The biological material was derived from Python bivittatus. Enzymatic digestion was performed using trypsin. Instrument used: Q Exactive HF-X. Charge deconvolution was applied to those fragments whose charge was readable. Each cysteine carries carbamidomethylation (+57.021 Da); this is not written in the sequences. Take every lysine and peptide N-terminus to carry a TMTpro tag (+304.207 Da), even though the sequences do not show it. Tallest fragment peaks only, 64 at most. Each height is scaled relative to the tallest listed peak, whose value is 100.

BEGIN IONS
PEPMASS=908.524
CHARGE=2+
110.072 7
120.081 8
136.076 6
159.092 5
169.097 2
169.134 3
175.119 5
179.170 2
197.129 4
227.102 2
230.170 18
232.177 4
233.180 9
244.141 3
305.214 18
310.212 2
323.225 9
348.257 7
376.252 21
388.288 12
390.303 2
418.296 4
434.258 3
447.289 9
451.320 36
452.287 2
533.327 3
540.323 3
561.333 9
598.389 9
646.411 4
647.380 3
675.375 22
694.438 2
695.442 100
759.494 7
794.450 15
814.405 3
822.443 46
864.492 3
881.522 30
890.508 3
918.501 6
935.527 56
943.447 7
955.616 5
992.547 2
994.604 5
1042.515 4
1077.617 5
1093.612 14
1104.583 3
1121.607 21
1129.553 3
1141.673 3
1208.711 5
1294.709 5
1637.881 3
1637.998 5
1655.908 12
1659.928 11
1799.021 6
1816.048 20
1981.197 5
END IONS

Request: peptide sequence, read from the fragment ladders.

Precursor at m/z 908.524 and 2+, hence neutral mass 1815.033 Da.

Reading from the C-terminal end, the y series starts at water plus a proton (19.018):
y1 451.320: +432.302 = K(+304.21)
y2 598.389: +147.069 = F
y3 695.442: +97.053 = P
y4 881.522: +186.080 = W
y5 994.604: +113.082 = L/I
y6 1141.673: +147.069 = F
Mass difference, last y ion to MH+: 674.37 = an unresolved gap

From the N-terminus, the b series, with one proton (1.007) as its origin:
b1 376.252: +375.245 = A with the terminal +304.21
b2 447.289: +71.037 = A
b3 561.333: +114.044 = N
b4 675.375: +114.042 = N
b5 822.443: +147.068 = F
b6 935.527: +113.084 = L/I
b7 1121.607: +186.080 = W
MH+ - H2O - last b ion: 676.42 = an unresolved gap

Spectrum assigned to AANNFLWPFK (calc. 1815.033 Da). The steps do not tell L from I, so the letters chosen there are not shown by the ladders.

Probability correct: 0.99
Matched peaks: 120.081 -> Imm-F, 159.092 -> Imm-W, 305.214 -> tag ion, 348.257 -> a1, 376.252 -> b1, 447.289 -> b2, 451.320 -> y1, 561.333 -> b3, 598.389 -> y2, 647.380 -> a4, 675.375 -> b4, 695.442 -> y3, 794.450 -> a5, 822.443 -> b5, 864.492 -> y4-NH3, 881.522 -> y4, 918.501 -> b6-NH3, 935.527 -> b6, 994.604 -> y5, 1093.612 -> a7, 1104.583 -> b7-NH3, 1121.607 -> b7, 1141.673 -> y6, 1816.048 -> prec